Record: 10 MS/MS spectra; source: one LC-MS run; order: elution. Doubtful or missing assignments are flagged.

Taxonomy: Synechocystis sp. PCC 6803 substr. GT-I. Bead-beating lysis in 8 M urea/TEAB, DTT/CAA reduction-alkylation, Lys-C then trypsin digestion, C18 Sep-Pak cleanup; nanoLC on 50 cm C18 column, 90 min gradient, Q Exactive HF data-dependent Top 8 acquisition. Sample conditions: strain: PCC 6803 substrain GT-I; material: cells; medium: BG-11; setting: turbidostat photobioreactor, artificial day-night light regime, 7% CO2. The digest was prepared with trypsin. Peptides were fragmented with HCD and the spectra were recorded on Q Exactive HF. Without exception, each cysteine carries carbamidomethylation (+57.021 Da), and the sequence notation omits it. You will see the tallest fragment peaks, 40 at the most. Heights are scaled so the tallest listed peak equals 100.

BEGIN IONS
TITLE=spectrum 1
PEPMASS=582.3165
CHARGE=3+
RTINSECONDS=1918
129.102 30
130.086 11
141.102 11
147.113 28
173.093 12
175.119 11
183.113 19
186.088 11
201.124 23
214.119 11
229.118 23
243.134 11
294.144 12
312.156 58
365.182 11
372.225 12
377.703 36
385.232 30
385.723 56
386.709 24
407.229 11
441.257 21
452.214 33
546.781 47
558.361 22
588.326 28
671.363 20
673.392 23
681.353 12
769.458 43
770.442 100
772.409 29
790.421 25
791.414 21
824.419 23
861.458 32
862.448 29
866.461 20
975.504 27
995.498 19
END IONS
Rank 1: RVNAFTTANPN(deam)AQVIK
Match confidence: 98%
Lower-ranked matches: none close
Formula: C76H125N23O24
Theoretical neutral mass: 1743.9268 Da
Matched intensity: 50%
Backbone bonds with an ion: 8 of 15
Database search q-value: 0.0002
Precursor neutral mass: 1743.928 Da
Order taken from the database: R1-A4, A12-I15
Fragment annotation: y1-H2O (129.102), y1-NH3 (130.086), y1 (147.113), internal TA (173.093), internal NA (186.088), internal VN (214.119), y7^2 (385.723), b7-H2O^2 (386.709), b4 (441.257), y5 (558.361), b5 (588.326), b6-H2O (671.363), y6 (673.392), y7 (770.442), b7-H2O (772.409), b7 (790.421), b8 (861.458), b9 (975.504)

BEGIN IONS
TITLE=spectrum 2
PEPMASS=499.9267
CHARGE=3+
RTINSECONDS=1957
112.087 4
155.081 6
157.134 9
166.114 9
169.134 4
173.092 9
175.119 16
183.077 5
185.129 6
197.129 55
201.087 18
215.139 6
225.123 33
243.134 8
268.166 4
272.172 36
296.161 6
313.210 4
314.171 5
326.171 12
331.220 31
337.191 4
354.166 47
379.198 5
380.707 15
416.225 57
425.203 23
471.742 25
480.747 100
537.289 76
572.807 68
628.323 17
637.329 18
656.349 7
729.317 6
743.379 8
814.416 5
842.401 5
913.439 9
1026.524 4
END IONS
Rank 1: ELE(-h2o)ALEASGGIDRR
Match confidence: 85%
Lower-ranked matches: E(-h2o)LEALEASGGIDRR (confidence 5%)
The fragments leave the site open.
Formula: C62H104N20O23
Theoretical neutral mass: 1496.7583 Da
Matched intensity: 81%
Backbone bonds with an ion: 9 of 13
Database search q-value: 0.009
Precursor neutral mass: 1496.758 Da
Order taken from the database: E1-L2, G9-D12
Fragment annotation, taking the likeliest candidate: imm. R-NH3 (112.087), internal E(-h2o)A-CO (155.081), internal AL-CO (157.134), y2^2 (166.114), internal EA-CO (173.092), y1 (175.119), internal E(-h2o)A (183.077), internal AL (185.129), internal EA (201.087), a2 (215.139), b2-H2O (225.123), b2 (243.134), internal LE(-h2o)A (296.161), y2-H2O (313.210), internal ALE (314.171), a3 (326.171), y2 (331.220), y6^2 (337.191), b3 (354.166), y7^2 (380.707), y8^2 (416.225), b4 (425.203), y9-H2O^2 (471.742), y9^2 (480.747), y10^2 (537.289), y11^2 (572.807), y12^2 (628.323), y6-NH3 (656.349), y7-NH3 (743.379), y8-NH3 (814.416)

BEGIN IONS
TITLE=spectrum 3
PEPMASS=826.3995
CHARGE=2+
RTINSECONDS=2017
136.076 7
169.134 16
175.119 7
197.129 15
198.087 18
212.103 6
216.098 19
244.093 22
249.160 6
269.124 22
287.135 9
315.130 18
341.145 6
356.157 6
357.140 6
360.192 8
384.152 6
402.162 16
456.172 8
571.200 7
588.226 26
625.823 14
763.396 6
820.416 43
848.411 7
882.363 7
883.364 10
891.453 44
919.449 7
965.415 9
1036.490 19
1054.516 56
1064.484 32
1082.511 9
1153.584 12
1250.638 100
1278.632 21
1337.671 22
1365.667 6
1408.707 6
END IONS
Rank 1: NTAS(fo)PVYAGSTAESLR
Match confidence: 85%
Lower-ranked matches: something unlisted (confidence 15%)
Formula: C69H110N20O27
Theoretical neutral mass: 1650.7849 Da
Matched intensity: 62%
Backbone bonds with an ion: 9 of 15
Precursor neutral mass: 1650.784 Da
Order taken from the database: N1-T2, S10-L15
Fragment annotation: imm. Y (136.076), internal PV-CO (169.134), y1 (175.119), internal PV (197.129), b2-H2O (198.087), b2 (216.098), b3-H2O (269.124), b3 (287.135), internal PVY (360.192), b4-H2O (384.152), b4 (402.162), y12^2 (625.823), y7 (763.396), y8 (820.416), y9 (891.453), y10 (1054.516), y11 (1153.584), y12 (1250.638), y13 (1365.667)

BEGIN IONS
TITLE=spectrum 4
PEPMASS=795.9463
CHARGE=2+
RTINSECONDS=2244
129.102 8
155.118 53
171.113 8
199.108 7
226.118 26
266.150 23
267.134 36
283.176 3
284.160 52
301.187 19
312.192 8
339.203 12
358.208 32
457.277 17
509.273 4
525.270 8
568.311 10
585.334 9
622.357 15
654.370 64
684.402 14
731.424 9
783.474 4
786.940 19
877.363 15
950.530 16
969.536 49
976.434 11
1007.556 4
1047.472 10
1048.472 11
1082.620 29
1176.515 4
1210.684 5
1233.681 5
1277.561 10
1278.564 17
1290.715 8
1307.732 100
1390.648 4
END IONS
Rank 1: (+26)-EKPQIGEVVQVGPGK
Match confidence: 70%
Lower-ranked matches: something unlisted (confidence 30%)
Precursor neutral mass: 1589.878 Da
Fragment annotation: y1-H2O (129.102), internal IG (171.113), internal PQ (226.118), b2-H2O (266.150), b2-NH3 (267.134), y3-H2O (283.176), b2 (284.160), y3 (301.187), internal PQI (339.203), y4 (358.208), y5 (457.277), b4 (509.273), internal PQIGE (525.270), y6-NH3 (568.311), y6 (585.334), b5 (622.357), y13^2 (654.370), y7 (684.402), y8 (783.474), precursor-H2O^2 (786.940), y10 (969.536), y11 (1082.620), y12 (1210.684), b11 (1233.681), b12 (1290.715), y13 (1307.732)

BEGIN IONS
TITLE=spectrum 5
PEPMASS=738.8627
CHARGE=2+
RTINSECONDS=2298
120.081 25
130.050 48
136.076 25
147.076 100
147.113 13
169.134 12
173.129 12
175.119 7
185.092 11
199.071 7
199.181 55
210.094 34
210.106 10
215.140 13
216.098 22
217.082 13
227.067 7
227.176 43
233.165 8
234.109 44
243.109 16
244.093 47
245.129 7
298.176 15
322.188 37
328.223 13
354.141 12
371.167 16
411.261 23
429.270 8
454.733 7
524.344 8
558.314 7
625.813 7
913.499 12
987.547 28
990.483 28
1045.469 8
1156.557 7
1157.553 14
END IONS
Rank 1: LITTLENQQSS(fo)SQ
Match confidence: 45%
Lower-ranked matches: LITTLENQQS(fo)SSQ (confidence 45%)
The fragments leave the site open.
Precursor neutral mass: 1475.711 Da
Fragment annotation, taking the likeliest candidate: y1-NH3 (130.050), y1 (147.076), a2 (199.181), internal IT (215.140), y2-H2O (216.098), y2-NH3 (217.082), b2 (227.176), y2 (234.109), internal NQ (243.109), internal EN (244.093), b3 (328.223), internal NQQ (371.167), b4-H2O (411.261), b4 (429.270), b5-H2O (524.344), b8 (913.499)

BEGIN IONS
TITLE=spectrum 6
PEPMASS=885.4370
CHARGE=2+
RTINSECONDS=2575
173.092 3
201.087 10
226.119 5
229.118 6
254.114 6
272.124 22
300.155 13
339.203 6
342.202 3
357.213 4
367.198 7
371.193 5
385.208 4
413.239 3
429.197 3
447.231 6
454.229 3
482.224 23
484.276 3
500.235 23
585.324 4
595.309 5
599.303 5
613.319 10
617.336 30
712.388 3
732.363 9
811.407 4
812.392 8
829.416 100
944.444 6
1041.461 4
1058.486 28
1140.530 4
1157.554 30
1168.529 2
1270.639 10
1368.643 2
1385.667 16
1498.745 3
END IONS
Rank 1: EAALDIVNDPNGITRGD
Match confidence: 99%
Lower-ranked matches: none close
Formula: C73H120N22O29
Theoretical neutral mass: 1768.8592 Da
Matched intensity: 86%
Backbone bonds with an ion: 9 of 16
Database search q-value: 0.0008
Precursor neutral mass: 1768.859 Da
Cleavage: one end was not made by the enzyme
Order taken from the database: E1-A2, N11-D17
Fragment annotation: a2 (173.092), b2 (201.087), internal LD (229.118), b3-H2O (254.114), b3 (272.124), internal ALD (300.155), internal LDI (342.202), a4 (357.213), b4-H2O (367.198), internal AALD (371.193), b4 (385.208), internal ALDI (413.239), b5-H2O (482.224), b5 (500.235), a6 (585.324), b6-H2O (595.309), b6 (613.319), b7 (712.388), y7 (732.363), y8-H2O (811.407), y8-NH3 (812.392), y8 (829.416), y9 (944.444), y10-NH3 (1041.461), y10 (1058.486), y11-NH3 (1140.530), y11 (1157.554), y12 (1270.639), y13-NH3 (1368.643), y13 (1385.667), y14 (1498.745)

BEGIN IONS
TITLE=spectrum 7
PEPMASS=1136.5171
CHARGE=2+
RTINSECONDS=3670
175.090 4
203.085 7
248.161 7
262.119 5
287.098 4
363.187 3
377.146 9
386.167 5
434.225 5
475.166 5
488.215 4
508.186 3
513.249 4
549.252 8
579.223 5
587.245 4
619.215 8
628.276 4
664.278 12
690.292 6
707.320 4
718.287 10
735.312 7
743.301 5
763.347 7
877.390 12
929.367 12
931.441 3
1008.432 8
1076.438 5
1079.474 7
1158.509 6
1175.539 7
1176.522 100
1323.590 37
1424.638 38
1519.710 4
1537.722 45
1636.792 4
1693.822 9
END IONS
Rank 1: AMFNDGVLTFPAMNVN(deam)DADTK
Match confidence: 99%
Lower-ranked matches: none close
Formula: C98H150N24O34S2
Theoretical neutral mass: 2271.0188 Da
Matched intensity: 89%
Backbone bonds with an ion: 16 of 20
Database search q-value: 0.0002
Precursor neutral mass: 2271.020 Da
Order taken from the database: A1-M2, F3-D5, T20-K21
Fragment annotation: a2 (175.090), b2 (203.085), y2 (248.161), internal FN (262.119), internal NDG (287.098), y3 (363.187), internal FND (377.146), internal NDGV (386.167), y4 (434.225), internal MFND (508.186), internal PAMNV (513.249), y5 (549.252), b5 (579.223), b6-NH3 (619.215), internal PAMNVN(deam) (628.276), y6 (664.278), a7 (707.320), b7-NH3 (718.287), b7 (735.312), y7 (763.347), y8 (877.390), b9-H2O (931.441), y9 (1008.432), y10 (1079.474), y11-H2O (1158.509), y11 (1176.522), y12 (1323.590), y13 (1424.638), y14-H2O (1519.710), y14 (1537.722), y15 (1636.792), y16 (1693.822)

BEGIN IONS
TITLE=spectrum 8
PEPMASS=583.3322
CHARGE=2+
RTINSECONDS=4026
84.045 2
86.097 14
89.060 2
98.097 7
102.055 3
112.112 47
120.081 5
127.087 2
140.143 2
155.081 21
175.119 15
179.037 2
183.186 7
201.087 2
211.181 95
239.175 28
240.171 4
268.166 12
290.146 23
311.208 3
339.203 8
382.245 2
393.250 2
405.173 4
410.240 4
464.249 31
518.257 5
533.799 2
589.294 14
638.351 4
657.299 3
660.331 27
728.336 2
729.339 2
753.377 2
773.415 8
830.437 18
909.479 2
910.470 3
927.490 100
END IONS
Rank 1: (+26)-VLPGIAALDDR
Match confidence: 50%
Lower-ranked matches: something unlisted (confidence 50%)
Precursor neutral mass: 1164.650 Da
Fragment annotation: imm. L/I (86.097), a1 (98.097), internal PG-CO (127.087), internal PG (155.081), y1 (175.119), a2 (211.181), b2 (239.175), internal LPG (268.166), y2 (290.146), internal PGIA (339.203), b4 (393.250), y3 (405.173), internal PGIAA (410.240), y9^2 (464.249), y4 (518.257), y5 (589.294), y6 (660.331), y7 (773.415), y8 (830.437), y9-H2O (909.479), y9-NH3 (910.470), y9 (927.490)

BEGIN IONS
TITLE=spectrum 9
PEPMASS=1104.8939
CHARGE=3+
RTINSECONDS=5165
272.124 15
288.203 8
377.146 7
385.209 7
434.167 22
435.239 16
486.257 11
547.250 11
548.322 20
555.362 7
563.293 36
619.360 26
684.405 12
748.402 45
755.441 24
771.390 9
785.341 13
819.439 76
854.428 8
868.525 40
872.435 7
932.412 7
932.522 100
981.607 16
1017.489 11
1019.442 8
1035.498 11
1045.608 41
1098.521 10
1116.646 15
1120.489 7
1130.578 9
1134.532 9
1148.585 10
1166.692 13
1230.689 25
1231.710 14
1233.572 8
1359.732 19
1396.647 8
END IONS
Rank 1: GVDLTN(deam)GLTYLTSFN(deam)GANLENAILAEAIM(ox)LR
Match confidence: 80%
Lower-ranked matches: GVDLTN(deam)GLTYLTSFNGAN(deam)LENAILAEAIM(ox)LR (confidence 15%)
The fragments leave the site open.
Precursor neutral mass: 3311.660 Da
Fragment annotation, taking the likeliest candidate: b3 (272.124), y2 (288.203), b4 (385.209), y3 (435.239), b5 (486.257), y4 (548.322), y5-CH4SO (555.362), y5 (619.360), y6-CH4SO (684.405), y6 (748.402), y7-CH4SO (755.441), b8 (771.390), y7 (819.439), b9-H2O (854.428), y8-CH4SO (868.525), b9 (872.435), y8 (932.522), y9-CH4SO (981.607), b10-H2O (1017.489), b10 (1035.498), y9 (1045.608), y10 (1116.646), b11-H2O (1130.578), b11 (1148.585), y11-CH4SO (1166.692), y11 (1230.689), y12 (1359.732)

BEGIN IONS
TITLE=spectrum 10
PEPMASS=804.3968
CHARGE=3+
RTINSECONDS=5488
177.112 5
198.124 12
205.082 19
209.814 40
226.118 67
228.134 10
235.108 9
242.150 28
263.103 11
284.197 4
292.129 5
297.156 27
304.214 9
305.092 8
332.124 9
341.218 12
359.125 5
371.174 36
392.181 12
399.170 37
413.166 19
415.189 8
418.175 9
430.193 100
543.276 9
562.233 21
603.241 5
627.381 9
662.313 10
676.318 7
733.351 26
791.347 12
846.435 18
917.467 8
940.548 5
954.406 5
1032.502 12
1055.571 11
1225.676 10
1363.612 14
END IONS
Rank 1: IQYQEALADFDSFLNLLPQAS(fo)
Match confidence: 40%
Lower-ranked matches: something unlisted (confidence 60%)
Precursor neutral mass: 2410.169 Da
Fragment annotation: y2 (205.082), b2 (242.150), internal PQA (297.156), internal LNL (341.218), y4-NH3 (413.166), y4 (430.193), y5 (543.276), b5 (662.313), b6 (733.351), b7 (846.435), b8 (917.467), b9 (1032.502), b12-H2O (1363.612)